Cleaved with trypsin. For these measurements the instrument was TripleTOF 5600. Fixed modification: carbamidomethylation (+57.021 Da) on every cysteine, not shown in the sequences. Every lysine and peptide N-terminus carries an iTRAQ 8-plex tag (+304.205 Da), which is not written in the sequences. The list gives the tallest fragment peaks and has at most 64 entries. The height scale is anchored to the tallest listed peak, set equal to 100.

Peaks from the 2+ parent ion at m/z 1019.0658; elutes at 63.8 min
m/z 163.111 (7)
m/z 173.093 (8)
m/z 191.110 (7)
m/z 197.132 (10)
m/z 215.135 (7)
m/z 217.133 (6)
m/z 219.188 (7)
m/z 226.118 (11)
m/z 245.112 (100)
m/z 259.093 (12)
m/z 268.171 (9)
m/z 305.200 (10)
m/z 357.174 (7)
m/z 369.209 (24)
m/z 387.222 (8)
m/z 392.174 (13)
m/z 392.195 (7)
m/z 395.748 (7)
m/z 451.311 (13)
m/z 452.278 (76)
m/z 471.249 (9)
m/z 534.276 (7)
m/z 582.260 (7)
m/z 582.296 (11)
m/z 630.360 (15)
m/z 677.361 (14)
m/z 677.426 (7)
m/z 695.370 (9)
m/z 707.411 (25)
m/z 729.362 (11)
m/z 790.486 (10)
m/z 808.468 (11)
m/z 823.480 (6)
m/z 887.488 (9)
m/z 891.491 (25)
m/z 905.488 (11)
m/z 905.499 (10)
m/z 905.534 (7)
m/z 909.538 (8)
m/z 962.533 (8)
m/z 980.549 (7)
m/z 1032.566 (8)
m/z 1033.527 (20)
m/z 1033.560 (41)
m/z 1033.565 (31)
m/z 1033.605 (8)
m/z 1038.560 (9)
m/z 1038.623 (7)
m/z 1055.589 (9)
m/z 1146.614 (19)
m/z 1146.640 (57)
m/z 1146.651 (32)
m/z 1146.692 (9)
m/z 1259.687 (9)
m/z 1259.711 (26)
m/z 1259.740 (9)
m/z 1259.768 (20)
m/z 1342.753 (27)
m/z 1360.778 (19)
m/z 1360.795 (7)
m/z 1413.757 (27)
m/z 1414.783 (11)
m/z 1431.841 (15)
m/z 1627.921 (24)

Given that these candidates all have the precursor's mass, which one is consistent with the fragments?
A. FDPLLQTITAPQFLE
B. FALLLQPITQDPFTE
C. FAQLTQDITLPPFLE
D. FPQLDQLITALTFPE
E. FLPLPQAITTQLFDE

Final answer: D, FPQLDQLITALTFPE.

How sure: 99%
Ion assignments:
mz,ion
245.112,y2
392.174,y3
677.361,y6
891.491,y8
452.278,b1
790.486,b4
905.499,b5
1033.560,b6
1146.651,b7
1259.740,b8
1360.778,b9
1431.841,b10
887.488,b5-H2O
1342.753,b9-H2O
1414.783,b10-NH3
1627.921,b12-H2O
173.093,internal-TA
226.118,internal-PQ
387.222,internal-TALT
695.370,internal-PQLDQL